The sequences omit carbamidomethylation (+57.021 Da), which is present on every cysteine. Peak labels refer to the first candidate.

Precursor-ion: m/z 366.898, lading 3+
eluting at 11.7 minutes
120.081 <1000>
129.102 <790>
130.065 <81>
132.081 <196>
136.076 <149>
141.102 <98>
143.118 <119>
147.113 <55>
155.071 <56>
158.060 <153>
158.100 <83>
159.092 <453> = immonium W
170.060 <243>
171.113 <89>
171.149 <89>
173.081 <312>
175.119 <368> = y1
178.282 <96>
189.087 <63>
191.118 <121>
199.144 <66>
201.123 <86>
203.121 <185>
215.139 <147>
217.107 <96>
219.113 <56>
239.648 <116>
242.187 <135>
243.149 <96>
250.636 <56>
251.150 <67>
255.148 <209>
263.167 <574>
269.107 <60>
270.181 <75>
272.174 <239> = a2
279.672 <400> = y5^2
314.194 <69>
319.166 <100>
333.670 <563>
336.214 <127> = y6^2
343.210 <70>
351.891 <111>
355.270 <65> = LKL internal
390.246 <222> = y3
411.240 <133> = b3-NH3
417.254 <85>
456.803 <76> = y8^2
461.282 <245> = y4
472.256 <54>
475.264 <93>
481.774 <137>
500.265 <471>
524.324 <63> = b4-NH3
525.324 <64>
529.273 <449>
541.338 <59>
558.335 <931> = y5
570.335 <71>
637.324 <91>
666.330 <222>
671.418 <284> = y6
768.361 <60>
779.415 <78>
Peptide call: WLKLPASKR [0.99]
Matched intensity: 29%
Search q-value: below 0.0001
Protein match: Tether containing UBX domain for GLUT4 (Aspscr1, Q8VBT9)
Residues: 542-550
Precursor neutral mass: 1097.672 Da
Likely co-fragmented peptide: FAVLHGEAPR/3 at m/z 366.20, with 219.113 b2, 343.210 y3, 529.273 y5, 666.330 y6, 779.415 y7

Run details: The biological material was derived from Mus musculus. The study asks how the NMD endonuclease SMG6 acts in male germ cells and whether it links to the chromatoid body and the piRNA pathway. Testis lysates from adult mice were immunoprecipitated with anti-SMG6, anti-SMG7 or rabbit IgG control, and the bound proteins were identified by mass spectrometry. Experimental condition: material: chromatoid body from testis; genotype: control (Smg6 floxed, Ngn3-Cre negative); extract: DDX4 immunoprecipitation (chromatoid body isolation). Digest: trypsin. The mass spectrometer used was LTQ Orbitrap Elite, with HCD as the fragmentation method.